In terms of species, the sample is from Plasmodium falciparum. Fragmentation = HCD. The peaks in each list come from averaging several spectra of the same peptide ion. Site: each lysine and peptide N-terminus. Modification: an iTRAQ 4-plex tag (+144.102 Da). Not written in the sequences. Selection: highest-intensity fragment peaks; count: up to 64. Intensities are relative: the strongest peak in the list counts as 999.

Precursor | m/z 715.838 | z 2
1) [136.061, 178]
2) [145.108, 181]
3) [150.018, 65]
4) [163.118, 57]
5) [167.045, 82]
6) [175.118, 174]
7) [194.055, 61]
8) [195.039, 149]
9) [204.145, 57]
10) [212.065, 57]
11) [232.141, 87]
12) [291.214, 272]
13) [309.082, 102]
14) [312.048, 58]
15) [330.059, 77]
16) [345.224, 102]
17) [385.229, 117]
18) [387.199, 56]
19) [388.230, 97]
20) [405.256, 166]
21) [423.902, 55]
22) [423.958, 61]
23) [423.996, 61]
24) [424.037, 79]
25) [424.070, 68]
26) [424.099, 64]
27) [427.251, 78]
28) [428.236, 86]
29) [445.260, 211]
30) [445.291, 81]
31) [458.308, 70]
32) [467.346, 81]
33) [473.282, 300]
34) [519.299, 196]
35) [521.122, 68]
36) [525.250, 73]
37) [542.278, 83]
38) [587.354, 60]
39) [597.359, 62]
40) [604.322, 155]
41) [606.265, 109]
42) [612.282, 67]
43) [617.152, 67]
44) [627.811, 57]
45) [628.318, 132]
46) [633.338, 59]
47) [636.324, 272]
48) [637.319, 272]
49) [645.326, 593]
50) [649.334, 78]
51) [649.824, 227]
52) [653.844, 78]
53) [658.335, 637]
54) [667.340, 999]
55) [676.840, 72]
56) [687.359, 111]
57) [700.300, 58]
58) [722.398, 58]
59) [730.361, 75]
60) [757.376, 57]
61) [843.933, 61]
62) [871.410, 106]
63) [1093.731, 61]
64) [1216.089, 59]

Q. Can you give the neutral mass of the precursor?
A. Applying (m/z − 1.00728) × 2 yields 1429.661 Da.

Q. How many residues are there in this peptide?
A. 10 residues long.

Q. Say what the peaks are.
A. 175.118 [y1 +R]; 445.260 [y3 +NR]; 232.141 [b1 +S]; 345.224 [b2 +I]; 473.282 [b3 +Q]; 604.322 [b4 +M]; 427.251 [y3-H2O]; 428.236 [y3-NH3]; 542.278 [y4-NH3]; 687.359 [b5-H2O]; 204.145 [a1]; 445.291 [a3]; 145.108 [cleaved tag]

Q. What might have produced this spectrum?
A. SIQMTS(+79.97)NNRR
Confidence: 0.85
Other possibilities: SIQMT(+79.97)SNNRR (confidence 0.15)
These differ only in where the modification sits.